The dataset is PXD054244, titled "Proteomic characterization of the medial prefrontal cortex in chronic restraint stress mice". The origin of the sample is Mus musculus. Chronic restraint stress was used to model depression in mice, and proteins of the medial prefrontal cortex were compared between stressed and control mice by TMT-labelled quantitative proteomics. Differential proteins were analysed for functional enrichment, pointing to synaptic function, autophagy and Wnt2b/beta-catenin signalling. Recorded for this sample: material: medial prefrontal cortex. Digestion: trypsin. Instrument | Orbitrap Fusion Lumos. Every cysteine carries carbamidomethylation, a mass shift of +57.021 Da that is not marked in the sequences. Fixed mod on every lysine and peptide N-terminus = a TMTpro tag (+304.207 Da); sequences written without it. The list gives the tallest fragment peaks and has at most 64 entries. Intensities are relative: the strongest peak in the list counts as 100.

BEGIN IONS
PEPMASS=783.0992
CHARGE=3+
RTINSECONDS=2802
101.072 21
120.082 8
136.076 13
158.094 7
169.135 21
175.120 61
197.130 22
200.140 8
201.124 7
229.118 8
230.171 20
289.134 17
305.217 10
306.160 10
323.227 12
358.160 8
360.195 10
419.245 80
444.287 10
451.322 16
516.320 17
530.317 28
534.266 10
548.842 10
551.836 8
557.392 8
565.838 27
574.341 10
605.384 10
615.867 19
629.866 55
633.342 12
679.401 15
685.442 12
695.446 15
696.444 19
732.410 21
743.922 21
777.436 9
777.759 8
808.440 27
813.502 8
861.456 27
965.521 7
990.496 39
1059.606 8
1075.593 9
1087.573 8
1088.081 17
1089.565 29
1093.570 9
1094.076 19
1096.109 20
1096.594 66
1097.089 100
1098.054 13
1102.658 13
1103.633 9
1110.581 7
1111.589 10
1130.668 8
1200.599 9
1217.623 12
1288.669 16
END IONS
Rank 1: RLQQTQAQVEEVVDIMR
Probability: 99%
Other candidates: none in contention
PTMs: only the fixed ones
Molecular formula: C93[13C]7H172N28[15N]2O32S
Precursor error: +4.6 ppm
Share of listed intensity explained: 48%
Backbone bonds with an ion: 10 of 16
Protein match: Vesicle-associated membrane protein 1 (Vamp1, Q62442)
Species: Mus musculus
Measured neutral mass: 2346.276 Da
Order taken from the database: R1-Q6, V13-D14
Annotated peaks: {"y1": 175.12, "y2": 306.16, "y3": 419.25, "y5": 633.34, "y6": 732.41, "y7": 861.46, "y8": 990.50, "y9": 1089.57, "y10": 1217.62, "y11": 1288.67, "b6++": 530.32, "b7": 1130.67, "b7++": 565.84, "b8++": 629.87, "b9++": 679.40, "b10++": 743.92, "b11++": 808.44, "y1-NH3": 158.09, "y2-NH3": 289.13, "y10-NH3": 1200.60, "internal VE-CO": 201.12, "internal VE": 229.12, "internal VEE": 358.16, "imm Q": 101.07, "intact tag": 305.22}